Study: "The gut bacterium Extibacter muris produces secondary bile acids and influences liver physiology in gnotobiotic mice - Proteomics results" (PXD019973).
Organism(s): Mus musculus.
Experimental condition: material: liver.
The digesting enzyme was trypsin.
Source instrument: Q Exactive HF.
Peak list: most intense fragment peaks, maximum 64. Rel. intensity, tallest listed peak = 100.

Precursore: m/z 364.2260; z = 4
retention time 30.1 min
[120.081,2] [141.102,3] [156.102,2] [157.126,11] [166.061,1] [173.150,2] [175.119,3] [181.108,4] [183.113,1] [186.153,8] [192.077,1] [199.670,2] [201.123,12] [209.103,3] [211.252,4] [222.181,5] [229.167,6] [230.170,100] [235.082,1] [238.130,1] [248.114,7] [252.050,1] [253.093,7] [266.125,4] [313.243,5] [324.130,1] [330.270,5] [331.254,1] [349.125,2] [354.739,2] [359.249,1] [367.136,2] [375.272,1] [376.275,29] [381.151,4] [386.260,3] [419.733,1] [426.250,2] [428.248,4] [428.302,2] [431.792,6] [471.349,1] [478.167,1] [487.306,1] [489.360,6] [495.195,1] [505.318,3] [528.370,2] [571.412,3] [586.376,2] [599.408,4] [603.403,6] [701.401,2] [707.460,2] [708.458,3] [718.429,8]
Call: [TMT6plex]-KLGAHDNLK[TMT6plex]
Chance of being right: 60%
Not ruled out: K[TMT6plex]LGAHDNLK[TMT6plex] - 35%
From protein: Fatty acid-binding protein, intestinal (Fabp2, P55050)
Protein positions: 30-38
Protein's organism: Mus musculus
Peak assignments, taking the likeliest candidate: 376.275 [y1 +K[TMT6plex]], 489.360 [y2 +L], 603.403 [y3 +N], 718.429 [y4 +D], 428.248 [y5++ +H], 471.349 [b2 +[TMT6plex]-KL], 528.370 [b3 +G], 599.408 [b4 +A], 426.250 [b6++ +HD], 359.249 [y1-NH3], 586.376 [y3-NH3], 701.401 [y4-NH3], 419.733 [y5-NH3++], 330.270 [a1], 571.412 [a4], 266.125 [internal GAH], 324.130 [internal AHD], 367.136 [internal HDN], 381.151 [internal GAHD], 230.170 [tag ion]